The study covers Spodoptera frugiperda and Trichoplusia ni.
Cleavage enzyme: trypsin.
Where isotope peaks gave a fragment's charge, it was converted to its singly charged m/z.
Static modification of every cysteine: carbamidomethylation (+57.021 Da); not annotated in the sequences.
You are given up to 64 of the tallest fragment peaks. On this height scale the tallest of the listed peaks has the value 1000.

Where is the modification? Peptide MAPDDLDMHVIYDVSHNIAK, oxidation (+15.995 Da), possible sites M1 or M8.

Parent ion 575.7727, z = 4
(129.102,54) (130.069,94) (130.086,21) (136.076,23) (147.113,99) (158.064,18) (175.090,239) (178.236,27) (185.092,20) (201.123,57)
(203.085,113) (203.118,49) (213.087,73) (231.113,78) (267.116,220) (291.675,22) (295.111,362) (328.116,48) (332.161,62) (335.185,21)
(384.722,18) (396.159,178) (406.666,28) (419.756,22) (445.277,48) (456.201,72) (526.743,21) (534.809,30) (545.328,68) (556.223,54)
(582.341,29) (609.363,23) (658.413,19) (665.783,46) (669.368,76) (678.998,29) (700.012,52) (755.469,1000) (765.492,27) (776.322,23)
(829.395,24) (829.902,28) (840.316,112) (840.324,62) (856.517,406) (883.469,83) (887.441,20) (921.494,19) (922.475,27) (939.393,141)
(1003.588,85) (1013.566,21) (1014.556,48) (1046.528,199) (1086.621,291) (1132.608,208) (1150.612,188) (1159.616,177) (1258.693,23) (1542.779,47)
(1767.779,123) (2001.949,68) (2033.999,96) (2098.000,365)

The modified residue is M8: MAPDDLDM[Oxidation]HVIYDVSHNIAK. The modification must be on M8, not on M1, to fit b(2) at 203.085, y(18)+++ at 700.012 and y(18) at 2098.000.

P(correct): 0.99
Assignments: 147.113 (y(1) +K) | 445.277 (y(4) +NIA) | 582.341 (y(5) +H) | 291.675 (y(5)++) | 669.368 (y(6) +S) | 335.185 (y(6)++) | 384.722 (y(7)++ +V) | 883.469 (y(8) +D) | 1046.528 (y(9) +Y) | 1159.616 (y(10) +I) | 1258.693 (y(11) +V) | 1542.779 (y(13) +M[Oxidation]H) | 829.395 (y(14)++ +D) | 2098.000 (y(18)) | 700.012 (y(18)+++) | 203.085 (b(2) +MA) | 129.102 (y(1)-H2O) | 130.086 (y(1)-NH3) | 201.123 (y(2)-NH3) | 2033.999 (y(18)-CH4SO) | 175.090 (a(2)) | 328.116 (PDD internal) | 556.223 (PDDLD internal) | 136.076 (imm(Y)) | 829.902 (y(14)++ iso1)